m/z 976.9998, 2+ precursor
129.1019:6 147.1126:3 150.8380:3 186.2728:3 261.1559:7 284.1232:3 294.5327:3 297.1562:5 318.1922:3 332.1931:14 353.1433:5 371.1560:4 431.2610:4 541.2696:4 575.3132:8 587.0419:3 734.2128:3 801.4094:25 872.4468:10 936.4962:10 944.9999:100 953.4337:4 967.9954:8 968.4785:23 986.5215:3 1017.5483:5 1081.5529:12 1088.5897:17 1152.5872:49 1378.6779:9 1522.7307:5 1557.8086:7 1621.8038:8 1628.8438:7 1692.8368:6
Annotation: 129.10 = y1-H2O; 147.11 = y1; 261.16 = y2; 284.12 = internal-PEG; 318.19 = a2; 332.19 = y3; 371.16 = internal-PEGS; 431.26 = y4; 575.31 = y6; 801.41 = y8; 872.45 = y9; 945.00 = parent-CH4SO²⁺; 968.00 = parent-H2O²⁺; 1017.55 = b8-CH4SO; 1081.55 = b8; 1088.59 = b9-CH4SO; 1152.59 = b9; 1378.68 = b11; 1522.73 = b13; 1557.81 = b14-CH4SO; 1621.80 = b14; 1628.84 = b15-CH4SO; 1692.84 = b15
Top candidate: (+42.01)-RFM(+15.99)QTFVLAPEGSVANK
Est. probability: 45%
Close rivals: other (55%)
Precursor neutral mass: 1951.985 Da

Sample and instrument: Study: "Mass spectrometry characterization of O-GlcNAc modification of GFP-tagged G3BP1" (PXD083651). The study covers Homo sapiens and Rattus norvegicus. The sample: strain: H9c2; material: cardiomyoblast cells, GFP-Trap eluate gel band; genotype: overexpression of human EGFP-G3BP1 (adenovirus); dose: MOI 50; time: 24 h after transduction; medium: DMEM with 10% fetal bovine serum; extract: GFP-Trap pull-down, in-gel trypsin digest; fraction: gel bands a-b (~79 kDa doublet). Enzyme: trypsin. Spectra were acquired by HCD fragmentation; the instrument was Orbitrap Fusion Lumos.